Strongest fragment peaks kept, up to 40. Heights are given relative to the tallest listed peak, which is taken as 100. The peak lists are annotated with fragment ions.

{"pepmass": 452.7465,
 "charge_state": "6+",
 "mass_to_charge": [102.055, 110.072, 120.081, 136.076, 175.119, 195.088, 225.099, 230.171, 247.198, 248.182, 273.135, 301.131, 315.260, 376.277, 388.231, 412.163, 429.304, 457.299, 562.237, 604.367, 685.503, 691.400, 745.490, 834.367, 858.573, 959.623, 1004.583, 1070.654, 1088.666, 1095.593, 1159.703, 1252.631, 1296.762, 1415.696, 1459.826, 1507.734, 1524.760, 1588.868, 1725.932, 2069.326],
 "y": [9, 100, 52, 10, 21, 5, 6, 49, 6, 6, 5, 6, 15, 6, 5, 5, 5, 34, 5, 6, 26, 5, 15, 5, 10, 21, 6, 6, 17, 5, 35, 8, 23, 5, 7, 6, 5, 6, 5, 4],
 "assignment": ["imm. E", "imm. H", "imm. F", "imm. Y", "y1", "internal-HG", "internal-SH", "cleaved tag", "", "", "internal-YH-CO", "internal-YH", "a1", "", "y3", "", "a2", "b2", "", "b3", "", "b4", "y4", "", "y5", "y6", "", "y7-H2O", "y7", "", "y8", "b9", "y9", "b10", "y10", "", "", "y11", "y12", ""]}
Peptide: [+229.1629]-LNFSHGTHEYHAETIK[+229.1629]NVR, very high, 99%
Molecular formula: C115[13C]8H189N33[15N]2O34
Mass error: +0.3 ppm
Cleavages seen: 14 of 18
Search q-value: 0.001
Measured neutral mass: 2710.435 Da

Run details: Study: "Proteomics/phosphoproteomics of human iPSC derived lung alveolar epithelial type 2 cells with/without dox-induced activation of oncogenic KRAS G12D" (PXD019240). Derived from Homo sapiens. Conditions of this sample: strain: iPSC line with NKX2-1 GFP and SFTPC tdTomato reporters; material: iPSC-derived alveolar epithelial type 2 cells; genotype: doxycycline-inducible KRAS G12D in AAVS1; extract: whole proteome; tmt mix: doxycycline vs vehicle. Peptides were generated by digestion with trypsin. Measurements were performed with Q Exactive HF-X as the instrument. Fragments with a clear isotope pattern were recalculated as singly charged ions.